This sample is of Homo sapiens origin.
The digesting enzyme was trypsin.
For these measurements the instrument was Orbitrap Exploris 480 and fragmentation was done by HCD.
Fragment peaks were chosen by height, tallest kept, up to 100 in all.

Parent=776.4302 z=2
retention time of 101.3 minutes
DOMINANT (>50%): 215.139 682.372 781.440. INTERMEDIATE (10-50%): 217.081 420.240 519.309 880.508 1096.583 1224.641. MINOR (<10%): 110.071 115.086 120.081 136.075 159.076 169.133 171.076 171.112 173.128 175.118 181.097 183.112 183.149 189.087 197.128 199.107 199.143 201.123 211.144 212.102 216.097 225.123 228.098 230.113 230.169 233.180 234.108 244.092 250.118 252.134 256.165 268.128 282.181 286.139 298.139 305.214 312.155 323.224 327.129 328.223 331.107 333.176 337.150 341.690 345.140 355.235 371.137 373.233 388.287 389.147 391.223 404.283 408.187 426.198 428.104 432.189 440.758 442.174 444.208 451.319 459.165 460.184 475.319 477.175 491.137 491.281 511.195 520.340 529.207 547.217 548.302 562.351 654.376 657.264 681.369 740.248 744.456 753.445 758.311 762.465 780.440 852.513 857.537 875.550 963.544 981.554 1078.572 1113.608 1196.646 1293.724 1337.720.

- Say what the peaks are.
  215.139: y2
328.223: y3
420.240: b1
519.309: b2
682.372: b3
781.440: b4
880.508: b5
981.554: b6
1096.583: b7
1224.641: b8
1337.720: b9
197.128: y2-H2O
963.544: b6-H2O
1078.572: b7-H2O
654.376: a3
753.445: a4
852.513: a5
1196.646: a8
173.128: int(VT-CO)
183.112: int(VT-H2O)
183.149: int(IP-CO)
189.087: int(TD-CO)
199.143: int(VV)
201.123: int(VT)
211.144: int(IP)
216.097: int(DQ-CO)
217.081: int(TD)
244.092: int(DQ)
327.129: int(TDQ-H2O)
345.140: int(TDQ)
444.208: int(VTDQ)
136.075: imm. Y
305.214: intact tag

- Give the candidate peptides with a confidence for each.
  [TMTpro]-DVYVVTDQIPV (confident)